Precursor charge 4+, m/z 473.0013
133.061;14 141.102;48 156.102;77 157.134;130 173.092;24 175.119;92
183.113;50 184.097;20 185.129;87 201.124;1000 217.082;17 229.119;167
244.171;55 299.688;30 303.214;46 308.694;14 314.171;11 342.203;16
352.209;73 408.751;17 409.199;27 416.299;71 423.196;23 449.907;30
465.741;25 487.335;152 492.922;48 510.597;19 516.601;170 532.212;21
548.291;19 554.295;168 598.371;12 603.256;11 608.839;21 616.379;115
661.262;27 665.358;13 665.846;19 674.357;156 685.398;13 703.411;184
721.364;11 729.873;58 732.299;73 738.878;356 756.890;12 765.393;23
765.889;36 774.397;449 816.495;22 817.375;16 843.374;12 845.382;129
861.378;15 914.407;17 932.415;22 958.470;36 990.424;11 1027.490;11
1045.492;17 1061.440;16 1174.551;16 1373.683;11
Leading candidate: DILAEMRDELSEALKR
Probability correct: 0.99
Chemical formula: C79H137N23O28S
Theoretical neutral mass: 1887.9724 Da
Precursor error: +1.9 ppm
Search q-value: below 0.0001
Protein match: Inositol-1-monophosphatase (suhB, A0A6L9JSM5)
Measured neutral mass: 1887.976 Da
Peak identities: 175.12 y_1, 303.21 y_2, 416.30 y_3, 487.34 y_4, 244.17 y_4^2+, 616.38 y_5, 308.69 y_5^2+, 703.41 y_6, 352.21 y_6^2+, 816.50 y_7, 408.75 y_7^2+, 608.84 y_10^2+, 674.36 y_11^2+, 449.91 y_11^3+, 738.88 y_12^2+, 492.92 y_12^3+, 774.40 y_13^2+, 516.60 y_13^3+, 554.30 y_14^3+, 229.12 b_2, 342.20 b_3, 598.37 y_5-H2O, 299.69 y_5-H2O^2+, 685.40 y_6-H2O, 665.36 y_11-H2O^2+, 665.85 y_11-NH3^2+, 729.87 y_12-H2O^2+, 765.39 y_13-H2O^2+, 765.89 y_13-NH3^2+, 201.12 a_2, 157.13 internal-LA-CO, 185.13 internal-LA, 217.08 internal-SE, 314.17 internal-LAE, 532.21 internal-EMRD

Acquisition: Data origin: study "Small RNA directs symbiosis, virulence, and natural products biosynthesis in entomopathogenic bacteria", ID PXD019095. Sample source (organism): Photorhabdus laumondii. Enzyme: trypsin. Instrument = Q Exactive.